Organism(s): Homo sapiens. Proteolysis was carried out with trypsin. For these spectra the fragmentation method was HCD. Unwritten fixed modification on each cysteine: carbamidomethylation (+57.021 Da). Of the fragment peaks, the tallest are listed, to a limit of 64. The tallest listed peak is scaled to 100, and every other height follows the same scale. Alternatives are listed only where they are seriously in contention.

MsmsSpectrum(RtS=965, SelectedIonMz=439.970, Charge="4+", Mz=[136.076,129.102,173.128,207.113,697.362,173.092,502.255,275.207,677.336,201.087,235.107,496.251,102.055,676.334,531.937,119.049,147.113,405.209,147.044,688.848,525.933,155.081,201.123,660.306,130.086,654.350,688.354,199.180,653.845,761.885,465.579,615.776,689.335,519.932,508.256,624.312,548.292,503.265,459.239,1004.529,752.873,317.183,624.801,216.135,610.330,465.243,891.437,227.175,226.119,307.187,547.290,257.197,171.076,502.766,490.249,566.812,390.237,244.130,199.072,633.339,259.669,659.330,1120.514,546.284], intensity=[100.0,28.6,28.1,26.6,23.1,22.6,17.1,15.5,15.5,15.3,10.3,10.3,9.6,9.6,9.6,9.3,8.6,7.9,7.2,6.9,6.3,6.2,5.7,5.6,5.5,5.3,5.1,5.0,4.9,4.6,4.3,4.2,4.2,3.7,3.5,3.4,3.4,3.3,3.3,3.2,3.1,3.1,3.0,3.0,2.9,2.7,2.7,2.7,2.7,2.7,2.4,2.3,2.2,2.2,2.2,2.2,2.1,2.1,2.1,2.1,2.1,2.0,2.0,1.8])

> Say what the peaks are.
y1 147.113
y2 275.207
y3 390.237
y4^2 259.669
y5^2 317.183
y7 891.437
y8 1004.529
y8^2 502.766
y9^2 566.812
y10^2 610.330
y11^2 653.845
y12^2 697.362
y12^3 465.243
y13^2 761.885
y13^3 508.256
y14^3 531.937
b2 235.107
y1-H2O 129.102
y1-NH3 130.086
y2-H2O 257.197
y12-H2O^2 688.354
y12-NH3^2 688.848
y13-H2O^2 752.873
a2 207.113
int. AE-CO 173.092
int. AE 201.087
int. SK 216.135
int. DK 244.130
imm. E 102.055
imm. Y 136.076
y12^3+i 465.579
y11^2+i 654.350

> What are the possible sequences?
#1 YAESSSKLEEDKDKK, probability 99%

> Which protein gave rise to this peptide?
Ankycorbin (RAI14, Q9P0K7), residues 869 to 883.

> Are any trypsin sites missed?
Number missed: 3, directly after K7, K12 and K14.

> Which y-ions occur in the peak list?
y1, y2, y3, y4, y5, y7, y8, y9, y10, y11, y12, y13 and y14.

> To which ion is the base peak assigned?
Peak at m/z 136.076, assigned imm. Y: the immonium ion of tyrosine.